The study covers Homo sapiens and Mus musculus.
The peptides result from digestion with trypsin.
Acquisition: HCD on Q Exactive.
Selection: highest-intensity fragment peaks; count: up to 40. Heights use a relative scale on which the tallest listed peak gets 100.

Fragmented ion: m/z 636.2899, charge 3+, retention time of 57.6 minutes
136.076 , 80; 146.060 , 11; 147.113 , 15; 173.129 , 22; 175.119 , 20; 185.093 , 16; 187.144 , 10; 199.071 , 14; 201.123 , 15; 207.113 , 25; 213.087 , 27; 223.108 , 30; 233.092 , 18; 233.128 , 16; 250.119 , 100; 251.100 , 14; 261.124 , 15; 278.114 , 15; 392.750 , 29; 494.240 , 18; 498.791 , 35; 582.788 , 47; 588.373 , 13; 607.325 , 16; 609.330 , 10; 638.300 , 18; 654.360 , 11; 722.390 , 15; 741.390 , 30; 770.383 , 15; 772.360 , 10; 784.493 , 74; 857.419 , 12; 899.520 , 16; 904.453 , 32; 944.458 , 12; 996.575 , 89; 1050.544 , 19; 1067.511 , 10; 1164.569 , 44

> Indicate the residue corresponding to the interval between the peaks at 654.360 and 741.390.
Delta = 87.030; match: serine (S) (residue mass 87.032).

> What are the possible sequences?
(ac)-SSFSYEPYYSTSYKR
Match confidence: near certain
Next best: none found

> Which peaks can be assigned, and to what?
Imm-Y 136.076; y(1) 175.119; b(2)-H2O 199.071; y(9)++ 582.788; y(10)-H2O++ 638.300; y(5) 654.360; y(6) 741.390; y(12)++ 772.360; y(7) 904.453; y(8) 1067.511; y(9) 1164.569